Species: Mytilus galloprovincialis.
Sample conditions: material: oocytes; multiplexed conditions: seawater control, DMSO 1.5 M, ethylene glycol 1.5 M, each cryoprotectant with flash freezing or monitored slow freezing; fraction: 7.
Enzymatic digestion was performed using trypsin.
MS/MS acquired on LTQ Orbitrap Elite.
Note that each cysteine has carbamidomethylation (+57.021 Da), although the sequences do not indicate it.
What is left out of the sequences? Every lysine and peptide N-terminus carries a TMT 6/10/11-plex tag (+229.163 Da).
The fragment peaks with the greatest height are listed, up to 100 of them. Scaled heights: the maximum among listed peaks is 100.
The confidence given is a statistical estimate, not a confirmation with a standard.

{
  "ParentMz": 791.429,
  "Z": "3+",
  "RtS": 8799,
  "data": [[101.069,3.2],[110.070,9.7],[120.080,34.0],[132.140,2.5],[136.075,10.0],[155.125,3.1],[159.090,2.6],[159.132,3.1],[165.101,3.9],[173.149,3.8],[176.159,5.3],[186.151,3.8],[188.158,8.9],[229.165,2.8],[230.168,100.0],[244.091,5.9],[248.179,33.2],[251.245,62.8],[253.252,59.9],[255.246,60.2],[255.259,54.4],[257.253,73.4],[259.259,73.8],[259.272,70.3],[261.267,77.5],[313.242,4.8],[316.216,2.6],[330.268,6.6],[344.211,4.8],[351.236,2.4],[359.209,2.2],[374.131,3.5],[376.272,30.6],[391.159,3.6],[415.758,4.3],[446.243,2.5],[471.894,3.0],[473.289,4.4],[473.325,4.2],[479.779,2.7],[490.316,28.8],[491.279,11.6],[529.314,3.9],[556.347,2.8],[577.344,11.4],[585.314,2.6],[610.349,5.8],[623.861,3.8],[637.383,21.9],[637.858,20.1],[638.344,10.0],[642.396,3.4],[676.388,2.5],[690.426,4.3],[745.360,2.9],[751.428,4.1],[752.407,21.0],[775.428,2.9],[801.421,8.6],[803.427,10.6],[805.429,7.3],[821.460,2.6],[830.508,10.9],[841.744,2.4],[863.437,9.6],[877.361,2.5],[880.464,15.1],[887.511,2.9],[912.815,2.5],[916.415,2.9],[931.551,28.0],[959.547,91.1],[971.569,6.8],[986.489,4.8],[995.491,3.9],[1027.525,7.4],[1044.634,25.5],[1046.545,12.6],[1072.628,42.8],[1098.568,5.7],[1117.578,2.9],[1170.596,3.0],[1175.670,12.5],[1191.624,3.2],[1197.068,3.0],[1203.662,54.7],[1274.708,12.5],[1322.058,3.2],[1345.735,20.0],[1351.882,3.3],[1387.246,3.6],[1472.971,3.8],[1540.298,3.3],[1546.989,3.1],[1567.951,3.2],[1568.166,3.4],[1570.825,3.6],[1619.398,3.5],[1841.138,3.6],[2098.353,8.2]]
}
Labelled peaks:
y1+: 376.272
y2+: 490.316
y3+: 637.383
y4+: 752.407
y5+: 880.464
y6+: 1027.525
y7+: 1098.568
y8++: 585.314
b1+: 344.211
b2++: 351.236
b3+: 830.508
b3++: 415.758
b4+: 959.547
b5+: 1072.628
b6+: 1203.662
b7+: 1274.708
b7++: 637.858
b8+: 1345.735
y2-NH3+: 473.289
y5-NH3+: 863.437
a1+: 316.216
a4+: 931.551
a5+: 1044.634
a6+: 1175.670
FQD internal: 391.159
imm Q: 101.069
imm F: 120.080
tag ion: 230.168
What it could be:
1. NKEEIMAAFQDFNK - 99%
Calculated mass: 2371.2815 Da
Matched intensity: 42%
Protein's organism: Mytilus galloprovincialis
Measured neutral mass: 2371.265 Da